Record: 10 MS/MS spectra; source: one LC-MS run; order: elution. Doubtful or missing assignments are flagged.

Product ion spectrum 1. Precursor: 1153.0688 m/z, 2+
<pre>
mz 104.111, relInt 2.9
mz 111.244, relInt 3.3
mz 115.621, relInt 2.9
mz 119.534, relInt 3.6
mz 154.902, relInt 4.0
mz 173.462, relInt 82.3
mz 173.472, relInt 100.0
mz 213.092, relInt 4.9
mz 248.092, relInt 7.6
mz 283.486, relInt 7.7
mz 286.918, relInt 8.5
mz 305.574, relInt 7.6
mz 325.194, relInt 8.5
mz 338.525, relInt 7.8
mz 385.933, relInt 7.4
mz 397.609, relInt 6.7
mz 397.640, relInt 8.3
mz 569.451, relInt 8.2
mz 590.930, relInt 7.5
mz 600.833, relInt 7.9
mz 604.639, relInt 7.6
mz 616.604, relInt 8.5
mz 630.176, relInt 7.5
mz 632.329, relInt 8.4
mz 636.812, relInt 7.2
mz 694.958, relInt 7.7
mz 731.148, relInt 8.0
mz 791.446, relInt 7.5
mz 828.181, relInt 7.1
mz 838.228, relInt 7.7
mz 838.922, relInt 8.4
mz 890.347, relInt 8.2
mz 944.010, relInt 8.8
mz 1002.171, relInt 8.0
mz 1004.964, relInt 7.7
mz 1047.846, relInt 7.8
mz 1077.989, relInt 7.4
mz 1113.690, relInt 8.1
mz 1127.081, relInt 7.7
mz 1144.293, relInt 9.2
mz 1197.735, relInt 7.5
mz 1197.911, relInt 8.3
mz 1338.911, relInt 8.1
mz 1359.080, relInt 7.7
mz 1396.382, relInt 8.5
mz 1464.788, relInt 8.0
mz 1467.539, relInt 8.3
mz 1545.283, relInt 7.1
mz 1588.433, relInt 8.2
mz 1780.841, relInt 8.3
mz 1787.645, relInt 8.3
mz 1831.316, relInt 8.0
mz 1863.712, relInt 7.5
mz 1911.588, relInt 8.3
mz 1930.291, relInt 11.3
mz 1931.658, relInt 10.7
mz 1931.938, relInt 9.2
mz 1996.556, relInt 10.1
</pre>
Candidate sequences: none found

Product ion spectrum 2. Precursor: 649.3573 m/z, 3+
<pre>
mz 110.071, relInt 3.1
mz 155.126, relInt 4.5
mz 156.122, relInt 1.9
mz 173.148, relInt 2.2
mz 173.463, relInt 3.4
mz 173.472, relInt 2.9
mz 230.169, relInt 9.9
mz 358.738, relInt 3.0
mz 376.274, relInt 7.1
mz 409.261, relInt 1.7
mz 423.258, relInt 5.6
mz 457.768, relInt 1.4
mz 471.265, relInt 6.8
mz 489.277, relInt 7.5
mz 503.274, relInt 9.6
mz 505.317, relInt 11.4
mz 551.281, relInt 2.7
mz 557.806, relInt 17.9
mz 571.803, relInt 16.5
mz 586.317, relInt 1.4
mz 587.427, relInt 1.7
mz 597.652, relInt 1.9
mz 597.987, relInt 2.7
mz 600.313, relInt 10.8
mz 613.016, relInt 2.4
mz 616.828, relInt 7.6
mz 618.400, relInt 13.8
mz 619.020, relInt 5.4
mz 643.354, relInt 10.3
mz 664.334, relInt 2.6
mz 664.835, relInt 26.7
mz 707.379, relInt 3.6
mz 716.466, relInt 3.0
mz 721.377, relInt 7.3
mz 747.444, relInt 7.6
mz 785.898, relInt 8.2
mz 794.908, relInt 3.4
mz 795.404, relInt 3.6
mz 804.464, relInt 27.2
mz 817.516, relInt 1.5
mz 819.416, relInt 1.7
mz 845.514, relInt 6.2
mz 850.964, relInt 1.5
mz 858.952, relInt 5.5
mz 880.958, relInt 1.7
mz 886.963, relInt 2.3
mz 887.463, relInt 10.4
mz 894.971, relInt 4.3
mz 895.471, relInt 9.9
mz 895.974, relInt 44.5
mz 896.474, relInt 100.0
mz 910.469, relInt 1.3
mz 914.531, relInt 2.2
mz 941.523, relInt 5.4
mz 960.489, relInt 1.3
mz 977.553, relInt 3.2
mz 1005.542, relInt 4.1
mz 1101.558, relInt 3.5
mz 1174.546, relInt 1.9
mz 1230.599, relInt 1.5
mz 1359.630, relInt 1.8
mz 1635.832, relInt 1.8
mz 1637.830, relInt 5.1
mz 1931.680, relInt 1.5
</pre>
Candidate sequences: no reliable match

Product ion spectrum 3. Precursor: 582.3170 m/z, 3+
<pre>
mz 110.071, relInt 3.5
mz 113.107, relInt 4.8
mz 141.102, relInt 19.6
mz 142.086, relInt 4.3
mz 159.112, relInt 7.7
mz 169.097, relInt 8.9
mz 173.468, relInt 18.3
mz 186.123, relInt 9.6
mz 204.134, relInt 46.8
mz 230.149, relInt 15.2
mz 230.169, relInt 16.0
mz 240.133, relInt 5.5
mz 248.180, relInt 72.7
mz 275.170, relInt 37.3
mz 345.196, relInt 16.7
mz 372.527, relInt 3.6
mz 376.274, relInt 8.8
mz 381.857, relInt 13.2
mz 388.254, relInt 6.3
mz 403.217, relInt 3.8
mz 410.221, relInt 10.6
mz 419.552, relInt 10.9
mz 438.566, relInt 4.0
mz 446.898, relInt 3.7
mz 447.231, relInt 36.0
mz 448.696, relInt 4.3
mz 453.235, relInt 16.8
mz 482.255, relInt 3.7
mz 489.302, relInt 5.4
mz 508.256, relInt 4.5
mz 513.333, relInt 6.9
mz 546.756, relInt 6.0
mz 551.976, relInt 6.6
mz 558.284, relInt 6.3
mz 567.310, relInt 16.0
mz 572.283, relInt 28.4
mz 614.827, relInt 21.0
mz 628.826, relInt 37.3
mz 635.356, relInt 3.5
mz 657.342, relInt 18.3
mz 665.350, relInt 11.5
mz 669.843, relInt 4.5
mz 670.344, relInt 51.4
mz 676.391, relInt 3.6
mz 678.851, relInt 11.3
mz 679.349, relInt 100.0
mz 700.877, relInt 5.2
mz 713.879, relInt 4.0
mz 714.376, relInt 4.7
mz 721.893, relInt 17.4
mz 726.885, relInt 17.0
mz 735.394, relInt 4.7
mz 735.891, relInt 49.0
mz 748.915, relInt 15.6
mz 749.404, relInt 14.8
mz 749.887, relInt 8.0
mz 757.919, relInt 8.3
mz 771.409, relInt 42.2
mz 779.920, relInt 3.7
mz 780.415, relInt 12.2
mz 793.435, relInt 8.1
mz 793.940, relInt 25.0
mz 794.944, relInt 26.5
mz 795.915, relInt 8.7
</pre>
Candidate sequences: no confident match

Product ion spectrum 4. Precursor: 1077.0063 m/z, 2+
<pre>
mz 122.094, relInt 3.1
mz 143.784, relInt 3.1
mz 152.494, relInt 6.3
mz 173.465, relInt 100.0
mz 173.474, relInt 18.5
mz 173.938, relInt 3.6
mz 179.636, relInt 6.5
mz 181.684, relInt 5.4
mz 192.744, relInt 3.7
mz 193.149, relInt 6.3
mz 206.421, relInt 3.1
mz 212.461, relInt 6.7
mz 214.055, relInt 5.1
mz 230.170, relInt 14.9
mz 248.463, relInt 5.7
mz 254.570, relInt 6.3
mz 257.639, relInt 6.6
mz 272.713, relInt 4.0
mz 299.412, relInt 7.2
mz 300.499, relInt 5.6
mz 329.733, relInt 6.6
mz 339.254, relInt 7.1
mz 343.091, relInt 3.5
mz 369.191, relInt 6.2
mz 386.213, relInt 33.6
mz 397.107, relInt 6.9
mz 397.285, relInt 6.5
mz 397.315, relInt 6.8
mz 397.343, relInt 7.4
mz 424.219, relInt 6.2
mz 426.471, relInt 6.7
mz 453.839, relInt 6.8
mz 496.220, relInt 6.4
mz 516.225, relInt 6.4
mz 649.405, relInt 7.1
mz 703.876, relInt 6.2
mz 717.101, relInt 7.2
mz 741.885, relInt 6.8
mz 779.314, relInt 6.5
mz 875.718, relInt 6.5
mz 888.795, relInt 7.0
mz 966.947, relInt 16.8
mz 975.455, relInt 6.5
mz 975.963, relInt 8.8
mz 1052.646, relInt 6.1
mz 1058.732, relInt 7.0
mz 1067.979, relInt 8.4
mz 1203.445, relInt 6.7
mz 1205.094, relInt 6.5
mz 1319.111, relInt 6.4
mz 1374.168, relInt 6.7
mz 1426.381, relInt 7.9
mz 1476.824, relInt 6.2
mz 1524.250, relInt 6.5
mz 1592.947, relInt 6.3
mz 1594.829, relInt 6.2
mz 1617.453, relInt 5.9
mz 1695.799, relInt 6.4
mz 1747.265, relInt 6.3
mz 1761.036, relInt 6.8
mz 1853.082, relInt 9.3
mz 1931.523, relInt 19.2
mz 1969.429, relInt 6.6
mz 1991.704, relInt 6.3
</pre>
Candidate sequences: no reliable match

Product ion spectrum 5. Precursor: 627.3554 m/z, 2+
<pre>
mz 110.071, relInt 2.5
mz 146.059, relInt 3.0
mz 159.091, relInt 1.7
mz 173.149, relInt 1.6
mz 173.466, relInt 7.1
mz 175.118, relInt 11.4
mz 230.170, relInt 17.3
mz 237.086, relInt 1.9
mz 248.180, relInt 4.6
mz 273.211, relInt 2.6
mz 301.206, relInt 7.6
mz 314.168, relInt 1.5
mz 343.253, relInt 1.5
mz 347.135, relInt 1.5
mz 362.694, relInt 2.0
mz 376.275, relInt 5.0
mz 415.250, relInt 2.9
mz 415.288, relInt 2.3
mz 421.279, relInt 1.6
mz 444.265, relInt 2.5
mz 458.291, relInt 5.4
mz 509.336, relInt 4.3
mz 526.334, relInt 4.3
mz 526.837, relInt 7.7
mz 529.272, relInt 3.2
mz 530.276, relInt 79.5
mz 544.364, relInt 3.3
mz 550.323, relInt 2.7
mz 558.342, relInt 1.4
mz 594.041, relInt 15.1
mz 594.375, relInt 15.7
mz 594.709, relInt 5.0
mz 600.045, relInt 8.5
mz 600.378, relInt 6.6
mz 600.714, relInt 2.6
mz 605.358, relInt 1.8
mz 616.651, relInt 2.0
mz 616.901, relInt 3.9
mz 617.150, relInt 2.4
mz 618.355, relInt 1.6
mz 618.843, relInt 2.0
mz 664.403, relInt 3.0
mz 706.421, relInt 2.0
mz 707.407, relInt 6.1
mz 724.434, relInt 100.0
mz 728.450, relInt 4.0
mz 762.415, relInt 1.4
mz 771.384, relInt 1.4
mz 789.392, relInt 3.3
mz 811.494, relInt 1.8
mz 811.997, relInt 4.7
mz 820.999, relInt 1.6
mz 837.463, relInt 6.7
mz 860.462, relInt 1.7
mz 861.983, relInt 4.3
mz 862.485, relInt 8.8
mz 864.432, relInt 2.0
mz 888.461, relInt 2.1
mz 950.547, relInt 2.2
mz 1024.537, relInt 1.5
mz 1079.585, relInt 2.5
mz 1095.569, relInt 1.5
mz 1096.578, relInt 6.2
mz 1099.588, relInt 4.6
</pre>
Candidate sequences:
1. (tmt)-ANDPPLIER	80%
2. anything else	20%
Peak identities:
| m/z | ion |
|---|---|
| 175.118 | y1+ |
| 230.170 | tag ion |
| 273.211 | a1+ |
| 301.206 | b1+ |
| 415.250 | b2+ |
| 421.279 | internal PPLI |
| 530.276 | b3+ |
| 550.323 | internal PPLIE |
| 618.355 | precursor-H2O++ |
| 618.843 | precursor-NH3++ |
| 706.421 | y6-H2O+ |
| 707.407 | y6-NH3+ |
| 724.434 | y6+ |
| 837.463 | b6+ |
| 950.547 | b7+ |
| 1079.585 | b8+ |

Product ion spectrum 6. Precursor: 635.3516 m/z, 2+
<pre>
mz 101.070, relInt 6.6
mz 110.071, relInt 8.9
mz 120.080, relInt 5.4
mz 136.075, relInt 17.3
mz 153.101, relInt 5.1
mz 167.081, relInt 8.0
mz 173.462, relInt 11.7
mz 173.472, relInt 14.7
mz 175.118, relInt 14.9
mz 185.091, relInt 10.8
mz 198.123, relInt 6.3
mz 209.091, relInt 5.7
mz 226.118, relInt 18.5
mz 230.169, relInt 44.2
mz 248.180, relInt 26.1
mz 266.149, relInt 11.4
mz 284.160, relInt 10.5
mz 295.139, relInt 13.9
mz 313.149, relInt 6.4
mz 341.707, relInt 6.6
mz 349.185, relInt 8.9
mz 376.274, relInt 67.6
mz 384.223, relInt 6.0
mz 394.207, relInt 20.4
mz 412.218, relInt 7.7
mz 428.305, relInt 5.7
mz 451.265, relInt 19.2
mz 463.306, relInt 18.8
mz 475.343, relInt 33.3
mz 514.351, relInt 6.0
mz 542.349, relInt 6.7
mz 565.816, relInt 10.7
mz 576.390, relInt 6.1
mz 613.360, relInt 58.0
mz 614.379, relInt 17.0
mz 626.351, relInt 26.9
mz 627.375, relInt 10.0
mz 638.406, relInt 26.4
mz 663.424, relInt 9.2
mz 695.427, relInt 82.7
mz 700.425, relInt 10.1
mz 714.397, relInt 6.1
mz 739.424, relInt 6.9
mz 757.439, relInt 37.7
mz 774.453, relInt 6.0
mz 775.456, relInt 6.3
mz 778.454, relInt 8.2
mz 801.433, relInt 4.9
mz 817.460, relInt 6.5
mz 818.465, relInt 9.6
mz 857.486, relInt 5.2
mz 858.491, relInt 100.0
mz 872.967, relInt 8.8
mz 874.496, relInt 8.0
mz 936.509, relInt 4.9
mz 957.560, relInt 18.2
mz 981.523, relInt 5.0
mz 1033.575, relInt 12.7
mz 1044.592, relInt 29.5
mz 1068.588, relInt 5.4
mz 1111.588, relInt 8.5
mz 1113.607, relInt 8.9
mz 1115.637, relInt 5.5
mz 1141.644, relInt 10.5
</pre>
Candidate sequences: not identified

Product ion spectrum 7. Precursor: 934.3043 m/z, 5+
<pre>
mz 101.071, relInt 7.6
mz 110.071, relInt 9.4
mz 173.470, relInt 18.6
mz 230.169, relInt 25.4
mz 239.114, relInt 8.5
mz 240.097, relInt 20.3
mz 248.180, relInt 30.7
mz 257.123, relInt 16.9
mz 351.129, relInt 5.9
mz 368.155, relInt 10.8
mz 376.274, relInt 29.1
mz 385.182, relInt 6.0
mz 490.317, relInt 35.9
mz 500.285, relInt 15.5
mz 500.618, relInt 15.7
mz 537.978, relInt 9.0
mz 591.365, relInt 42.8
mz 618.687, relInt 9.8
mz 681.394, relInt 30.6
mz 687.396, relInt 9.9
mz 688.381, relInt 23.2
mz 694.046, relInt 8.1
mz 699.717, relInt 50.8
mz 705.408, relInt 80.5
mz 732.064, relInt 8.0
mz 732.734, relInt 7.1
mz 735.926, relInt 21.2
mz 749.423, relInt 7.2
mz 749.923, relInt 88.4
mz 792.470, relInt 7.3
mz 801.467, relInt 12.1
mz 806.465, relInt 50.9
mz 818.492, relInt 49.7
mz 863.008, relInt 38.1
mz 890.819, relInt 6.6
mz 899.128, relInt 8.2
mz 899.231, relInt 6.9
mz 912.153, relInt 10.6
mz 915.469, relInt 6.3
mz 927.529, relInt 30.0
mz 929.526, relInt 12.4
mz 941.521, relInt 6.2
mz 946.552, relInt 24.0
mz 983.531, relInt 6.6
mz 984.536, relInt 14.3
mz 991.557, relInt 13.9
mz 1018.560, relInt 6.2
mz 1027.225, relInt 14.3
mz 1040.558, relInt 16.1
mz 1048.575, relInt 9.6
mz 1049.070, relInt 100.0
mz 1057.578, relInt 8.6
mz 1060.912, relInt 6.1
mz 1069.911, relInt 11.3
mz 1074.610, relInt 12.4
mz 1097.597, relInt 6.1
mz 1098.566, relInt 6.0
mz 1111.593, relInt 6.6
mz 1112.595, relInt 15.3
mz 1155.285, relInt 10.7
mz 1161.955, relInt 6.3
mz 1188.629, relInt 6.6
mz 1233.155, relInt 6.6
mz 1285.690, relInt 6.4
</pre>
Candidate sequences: unassigned

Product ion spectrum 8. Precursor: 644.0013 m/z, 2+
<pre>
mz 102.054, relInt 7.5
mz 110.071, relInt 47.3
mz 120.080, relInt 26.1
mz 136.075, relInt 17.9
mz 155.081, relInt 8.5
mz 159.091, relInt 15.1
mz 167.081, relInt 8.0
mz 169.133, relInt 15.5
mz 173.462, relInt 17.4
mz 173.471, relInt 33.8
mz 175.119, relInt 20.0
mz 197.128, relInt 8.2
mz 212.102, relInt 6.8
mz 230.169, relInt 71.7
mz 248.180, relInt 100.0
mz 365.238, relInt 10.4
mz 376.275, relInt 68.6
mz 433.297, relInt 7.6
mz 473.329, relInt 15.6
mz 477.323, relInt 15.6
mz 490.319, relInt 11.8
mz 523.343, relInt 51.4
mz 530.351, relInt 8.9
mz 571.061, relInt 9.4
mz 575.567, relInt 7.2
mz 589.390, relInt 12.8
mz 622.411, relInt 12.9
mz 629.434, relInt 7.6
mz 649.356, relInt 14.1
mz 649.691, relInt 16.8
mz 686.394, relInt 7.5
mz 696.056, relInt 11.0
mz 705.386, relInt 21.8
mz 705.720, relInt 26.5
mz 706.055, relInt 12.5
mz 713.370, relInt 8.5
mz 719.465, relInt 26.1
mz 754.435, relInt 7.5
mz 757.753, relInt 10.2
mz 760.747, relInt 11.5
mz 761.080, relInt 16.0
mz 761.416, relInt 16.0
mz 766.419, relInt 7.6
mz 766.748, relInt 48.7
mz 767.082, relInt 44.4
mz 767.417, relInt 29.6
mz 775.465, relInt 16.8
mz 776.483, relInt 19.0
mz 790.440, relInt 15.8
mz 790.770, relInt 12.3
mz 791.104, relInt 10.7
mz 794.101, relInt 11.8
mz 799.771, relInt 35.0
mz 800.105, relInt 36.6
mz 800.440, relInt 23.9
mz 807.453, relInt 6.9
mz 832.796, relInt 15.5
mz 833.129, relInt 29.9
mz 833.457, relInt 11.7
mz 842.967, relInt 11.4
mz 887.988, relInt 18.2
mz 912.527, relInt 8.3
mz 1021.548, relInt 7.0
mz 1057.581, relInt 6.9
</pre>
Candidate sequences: none found

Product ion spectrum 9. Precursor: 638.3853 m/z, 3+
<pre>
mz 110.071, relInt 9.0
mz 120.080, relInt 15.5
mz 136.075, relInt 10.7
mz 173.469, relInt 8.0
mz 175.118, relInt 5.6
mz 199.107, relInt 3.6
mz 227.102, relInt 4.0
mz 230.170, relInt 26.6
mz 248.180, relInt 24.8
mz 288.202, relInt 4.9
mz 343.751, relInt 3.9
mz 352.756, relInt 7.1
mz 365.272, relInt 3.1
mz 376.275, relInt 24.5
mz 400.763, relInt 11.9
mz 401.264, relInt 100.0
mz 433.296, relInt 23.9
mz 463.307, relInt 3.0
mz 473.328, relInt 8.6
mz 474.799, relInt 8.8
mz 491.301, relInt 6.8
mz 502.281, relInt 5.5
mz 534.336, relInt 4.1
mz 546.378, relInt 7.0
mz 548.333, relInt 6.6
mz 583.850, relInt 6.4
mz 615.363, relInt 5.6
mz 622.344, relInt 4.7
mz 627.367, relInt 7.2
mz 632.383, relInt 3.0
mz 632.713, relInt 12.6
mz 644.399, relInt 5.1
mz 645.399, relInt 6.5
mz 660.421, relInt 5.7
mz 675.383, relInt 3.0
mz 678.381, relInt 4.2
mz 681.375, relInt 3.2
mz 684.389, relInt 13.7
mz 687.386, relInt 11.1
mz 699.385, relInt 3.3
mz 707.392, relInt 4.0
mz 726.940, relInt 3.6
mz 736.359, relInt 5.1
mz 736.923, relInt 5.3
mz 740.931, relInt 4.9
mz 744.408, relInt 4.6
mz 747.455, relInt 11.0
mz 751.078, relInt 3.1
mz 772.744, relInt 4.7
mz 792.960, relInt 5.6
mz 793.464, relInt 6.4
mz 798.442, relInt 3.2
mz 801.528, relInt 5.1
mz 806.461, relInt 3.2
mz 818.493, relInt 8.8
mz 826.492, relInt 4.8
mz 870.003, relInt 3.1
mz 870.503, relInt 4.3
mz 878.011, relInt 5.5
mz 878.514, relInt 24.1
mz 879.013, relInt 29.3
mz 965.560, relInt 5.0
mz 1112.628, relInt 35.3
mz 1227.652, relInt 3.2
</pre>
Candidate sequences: no reliable match

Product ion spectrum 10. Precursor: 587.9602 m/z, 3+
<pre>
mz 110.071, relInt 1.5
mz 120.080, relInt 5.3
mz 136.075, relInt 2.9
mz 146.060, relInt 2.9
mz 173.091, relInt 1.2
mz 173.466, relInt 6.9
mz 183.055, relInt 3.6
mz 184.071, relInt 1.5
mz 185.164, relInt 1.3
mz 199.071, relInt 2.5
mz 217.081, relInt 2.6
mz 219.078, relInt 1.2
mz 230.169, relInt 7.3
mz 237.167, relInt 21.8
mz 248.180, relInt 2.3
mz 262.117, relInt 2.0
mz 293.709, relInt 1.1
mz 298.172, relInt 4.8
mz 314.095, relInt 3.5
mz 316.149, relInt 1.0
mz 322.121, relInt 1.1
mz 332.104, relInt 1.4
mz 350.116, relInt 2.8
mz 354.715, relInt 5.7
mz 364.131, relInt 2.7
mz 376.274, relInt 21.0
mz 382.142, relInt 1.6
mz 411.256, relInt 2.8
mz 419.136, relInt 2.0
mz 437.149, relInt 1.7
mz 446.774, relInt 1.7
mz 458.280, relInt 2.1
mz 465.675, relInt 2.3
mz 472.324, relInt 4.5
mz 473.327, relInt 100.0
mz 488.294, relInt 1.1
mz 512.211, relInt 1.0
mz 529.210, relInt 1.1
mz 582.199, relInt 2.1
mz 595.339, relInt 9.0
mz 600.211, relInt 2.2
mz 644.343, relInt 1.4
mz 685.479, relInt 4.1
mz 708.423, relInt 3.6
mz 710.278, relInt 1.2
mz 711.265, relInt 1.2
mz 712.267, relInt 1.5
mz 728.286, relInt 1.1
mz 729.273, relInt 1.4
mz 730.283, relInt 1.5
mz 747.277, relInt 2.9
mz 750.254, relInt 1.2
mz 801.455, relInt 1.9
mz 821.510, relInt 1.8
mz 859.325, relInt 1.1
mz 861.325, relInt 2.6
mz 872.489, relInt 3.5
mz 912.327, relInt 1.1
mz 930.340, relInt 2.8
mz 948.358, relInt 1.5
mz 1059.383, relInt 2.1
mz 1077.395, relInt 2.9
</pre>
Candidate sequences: unknown

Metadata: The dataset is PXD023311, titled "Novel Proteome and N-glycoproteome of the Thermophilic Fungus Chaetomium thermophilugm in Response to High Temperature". Material from Thermochaetoides thermophila was analysed. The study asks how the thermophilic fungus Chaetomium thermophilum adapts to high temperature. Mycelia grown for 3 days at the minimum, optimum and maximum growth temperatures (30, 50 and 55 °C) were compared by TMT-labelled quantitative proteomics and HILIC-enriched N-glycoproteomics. Experimental condition: strain: CGMCC 3.17990; material: mycelium; medium: CCM medium; time: 3 days growth; temperature: 30, 50 and 55 °C mixed in one TMT set; fraction: 6. Digestion enzyme: trypsin. Measured on Q Exactive Plus (HCD).